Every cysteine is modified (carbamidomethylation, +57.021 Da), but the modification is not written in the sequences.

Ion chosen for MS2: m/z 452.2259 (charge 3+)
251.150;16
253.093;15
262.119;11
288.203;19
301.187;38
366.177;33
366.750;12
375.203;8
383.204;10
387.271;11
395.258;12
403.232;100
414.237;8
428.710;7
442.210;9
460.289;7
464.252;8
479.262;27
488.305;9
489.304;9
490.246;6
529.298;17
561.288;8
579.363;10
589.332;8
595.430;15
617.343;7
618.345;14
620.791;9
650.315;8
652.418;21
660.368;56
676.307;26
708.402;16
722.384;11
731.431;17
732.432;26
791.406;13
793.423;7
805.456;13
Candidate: DHLIPEDAYPGK
Match probability: 0.99
Mods: none
Precursor error: -0.4 ppm
Explained intensity: 19%
Backbone bonds with an ion: 6 of 11
Protein's organism: Myxococcus xanthus
Precursor neutral mass: 1353.656 Da
Peptide ends: one end was not made by the enzyme
Order not fixed by the main ion series: D1-H2, P5-E6, D7-A8, P10-K12
Labelled peaks: b2 253.093 | y3 301.187 | b3 366.177 | y4 464.252 | b4 479.262 | y6 650.315

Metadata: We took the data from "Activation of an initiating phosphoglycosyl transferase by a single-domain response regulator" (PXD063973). Taxonomy: Myxococcus xanthus DK 1622. Recorded for this sample: strain: DK1622 background; material: cells. For digestion, trypsin was used. MS instrument: Orbitrap Exploris 480 | fragmentation: HCD.